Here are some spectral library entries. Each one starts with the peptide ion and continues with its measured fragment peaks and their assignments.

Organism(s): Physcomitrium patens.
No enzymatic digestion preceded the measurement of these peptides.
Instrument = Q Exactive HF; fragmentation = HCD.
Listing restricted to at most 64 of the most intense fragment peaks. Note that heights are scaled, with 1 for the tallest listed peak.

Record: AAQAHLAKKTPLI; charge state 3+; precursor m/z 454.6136
129.10;0.238|132.10;0.263 "y1"|133.09;0.174|136.08;0.058|143.08;0.583 "b2"|
143.09;0.085|177.11;0.088|178.20;0.344|183.15;0.146 "internal PL-CO"|200.10;0.117 "internal AQ"|
209.10;0.142 "internal AH"|211.14;0.246 "internal PL"|245.19;0.073 "y2"|251.15;0.109 "internal HL"|271.14;0.092 "b3"|
320.14;0.086|322.19;0.088 "internal AHL"|337.16;0.131 "internal QAH"|342.24;0.318 "y3"|401.25;0.077|
401.58;0.246|408.20;0.085 "internal AQAH"|412.25;0.107|430.94;0.090 "y12³⁺"|443.29;0.096 "y4"|
445.29;0.121|450.25;0.057 "internal QAHL"|479.24;0.069 "b5"|479.78;0.065|480.80;0.132|
510.83;0.327 "y9²⁺"|521.28;0.117|522.32;0.087|526.82;0.075|527.32;0.101|
530.84;0.107|535.83;0.145|536.32;0.325|542.37;0.077|544.83;0.157|
546.35;0.577 "y10²⁺"|566.36;0.105|580.35;0.337|592.32;0.088 "b6"|592.87;0.153|
598.36;0.068|601.38;0.460 "y11-H2O²⁺"|601.87;1.000 "y11-NH3²⁺"|606.86;0.077 "b12-H2O²⁺"|610.38;0.705 "y11²⁺"|
615.87;0.193 "b12²⁺"|616.38;0.108|628.38;0.078|636.89;0.121 "y12-H2O²⁺"|639.42;0.092|
645.90;0.829 "y12²⁺"|699.48;0.114 "y6"|752.50;0.134 "y7-H2O"|770.51;0.264 "y7"|861.50;0.114|
883.60;0.213 "y8"|889.56;0.064|949.56;0.063|1020.65;0.089 "y9"
Match probability: 99%